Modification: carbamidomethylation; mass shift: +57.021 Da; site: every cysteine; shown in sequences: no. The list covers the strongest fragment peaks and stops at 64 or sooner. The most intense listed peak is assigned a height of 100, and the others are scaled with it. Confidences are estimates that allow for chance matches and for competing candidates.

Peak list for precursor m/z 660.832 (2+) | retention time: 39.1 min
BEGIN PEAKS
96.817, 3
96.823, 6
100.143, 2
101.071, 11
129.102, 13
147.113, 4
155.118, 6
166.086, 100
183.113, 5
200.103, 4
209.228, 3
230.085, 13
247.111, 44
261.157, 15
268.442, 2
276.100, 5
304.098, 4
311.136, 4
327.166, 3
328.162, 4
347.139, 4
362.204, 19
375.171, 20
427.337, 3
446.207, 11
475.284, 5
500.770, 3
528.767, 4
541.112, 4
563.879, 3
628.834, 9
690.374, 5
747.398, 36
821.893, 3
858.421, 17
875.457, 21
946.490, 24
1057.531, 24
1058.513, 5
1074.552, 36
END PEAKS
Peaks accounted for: 147.113 [y1 +K] | 261.157 [y2 +N] | 362.204 [y3 +T] | 475.284 [y4 +L] | 690.374 [y6 +SQ] | 747.398 [y7 +G] | 875.457 [y8 +Q] | 946.490 [y9 +A] | 1074.552 [y10 +Q] | 247.111 [b2 +VM(ox)] | 375.171 [b3 +Q] | 446.207 [b4 +A] | 129.102 [y1-H2O] | 858.421 [y8-NH3] | 1057.531 [y10-NH3] | 183.113 [b2-CH4SO] | 628.834 [parent-CH4SO++] | 200.103 [internal QA] | 276.100 [internal M(ox)Q] | 328.162 [internal QAQ] | 347.139 [internal M(ox)QA] | 101.071 [Q immonium]
Peptide call: VM(ox)QAQGSQLTNK
Est. probability: 99%
Next best: -
Calculated monoisotopic mass: 1319.6503 Da
Source protein: Serine hydroxymethyltransferase (glyA, Q8XA55)
Species: Escherichia coli
Neutral mass: 1319.649 Da

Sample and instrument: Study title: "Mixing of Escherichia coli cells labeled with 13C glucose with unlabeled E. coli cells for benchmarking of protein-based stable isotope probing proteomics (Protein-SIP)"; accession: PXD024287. Source species: Escherichia coli. Recorded for this sample: strain: K-12; material: cell pellet; medium: M9 minimal medium with glucose. Proteolysis: trypsin. MS instrument: Q Exactive Plus | fragmentation: HCD.